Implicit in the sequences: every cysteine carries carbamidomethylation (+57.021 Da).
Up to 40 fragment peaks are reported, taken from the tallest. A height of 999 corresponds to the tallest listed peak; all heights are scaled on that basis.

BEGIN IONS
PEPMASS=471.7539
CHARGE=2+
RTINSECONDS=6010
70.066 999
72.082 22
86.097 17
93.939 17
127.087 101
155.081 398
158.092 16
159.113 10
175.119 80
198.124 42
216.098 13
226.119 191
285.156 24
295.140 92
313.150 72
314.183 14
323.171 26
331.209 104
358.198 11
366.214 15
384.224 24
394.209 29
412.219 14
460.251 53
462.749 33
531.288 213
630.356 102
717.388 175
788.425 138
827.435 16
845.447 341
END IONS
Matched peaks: y1 +R at 175.119, y3 +GV at 331.209, y4 +E at 460.251, y5 +A at 531.288, y6 +V at 630.356, y7 +S at 717.388, y8 +A at 788.425, y9 +G at 845.447, b2 +PG at 155.081, b3 +A at 226.119, b4 +S at 313.150, b5 +V at 412.219, y1-NH3 at 158.092, y3-NH3 at 314.183, y9-H2O at 827.435, b4-H2O at 295.140, b5-H2O at 394.209, a2 at 127.087, a3 at 198.124, a4 at 285.156, a5 at 384.224, p-H2O++ at 462.749, GAS internal at 216.098, P immonium at 70.066, V immonium at 72.082
Candidate: PGASVAEGVR (secure, 99%)
Modifications: none | Molecular formula: C39H67N13O14 | Theoretical neutral mass: 941.4930 Da | Precursor error: +0.2 ppm | Backbone bonds with an ion: 8 of 9 | Measured neutral mass: 941.493 Da | Termini: one end was not made by the enzyme | Order not shown by the fragments: G8-V9

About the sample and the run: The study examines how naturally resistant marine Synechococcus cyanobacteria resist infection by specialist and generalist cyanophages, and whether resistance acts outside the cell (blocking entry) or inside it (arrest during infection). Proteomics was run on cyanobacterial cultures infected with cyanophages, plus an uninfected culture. The sample: organism: Synechococcus; treatment: cyanophage infection. Proteins were cut into peptides with trypsin. Acquisition: HCD on Q Exactive.